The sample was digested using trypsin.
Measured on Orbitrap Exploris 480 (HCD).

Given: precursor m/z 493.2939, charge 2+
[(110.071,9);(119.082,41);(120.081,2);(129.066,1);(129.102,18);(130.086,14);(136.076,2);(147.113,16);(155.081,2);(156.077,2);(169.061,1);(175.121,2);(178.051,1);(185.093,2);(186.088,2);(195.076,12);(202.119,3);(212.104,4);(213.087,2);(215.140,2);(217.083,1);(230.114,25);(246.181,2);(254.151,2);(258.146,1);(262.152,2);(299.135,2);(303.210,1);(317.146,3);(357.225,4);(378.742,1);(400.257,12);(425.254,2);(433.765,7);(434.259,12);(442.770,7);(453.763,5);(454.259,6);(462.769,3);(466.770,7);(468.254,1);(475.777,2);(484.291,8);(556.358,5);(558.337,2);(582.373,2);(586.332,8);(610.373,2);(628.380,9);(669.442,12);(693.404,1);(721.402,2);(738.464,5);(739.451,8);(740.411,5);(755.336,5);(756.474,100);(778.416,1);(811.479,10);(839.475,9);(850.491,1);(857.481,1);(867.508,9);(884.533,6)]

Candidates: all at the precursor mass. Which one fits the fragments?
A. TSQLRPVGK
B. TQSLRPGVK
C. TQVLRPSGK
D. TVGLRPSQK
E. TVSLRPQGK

Answer: B

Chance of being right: 0.99
Peaks accounted for: 147.11 = y1; 246.18 = y2; 400.26 = y4; 556.36 = y5; 669.44 = y6; 756.47 = y7; 378.74 = y7++; 884.53 = y8; 442.77 = y8++; 230.11 = b2; 317.15 = b3; 586.33 = b5; 740.41 = b7; 839.48 = b8; 129.10 = y1-H2O; 130.09 = y1-NH3; 738.46 = y7-H2O; 739.45 = y7-NH3; 867.51 = y8-NH3; 433.77 = y8-H2O++; 434.26 = y8-NH3++; 212.10 = b2-H2O; 213.09 = b2-NH3; 299.14 = b3-H2O; 202.12 = a2; 558.34 = a5; 811.48 = a8; 484.29 = p-H2O++; 155.08 = PG internal; 254.15 = PGV internal; 357.23 = SLR internal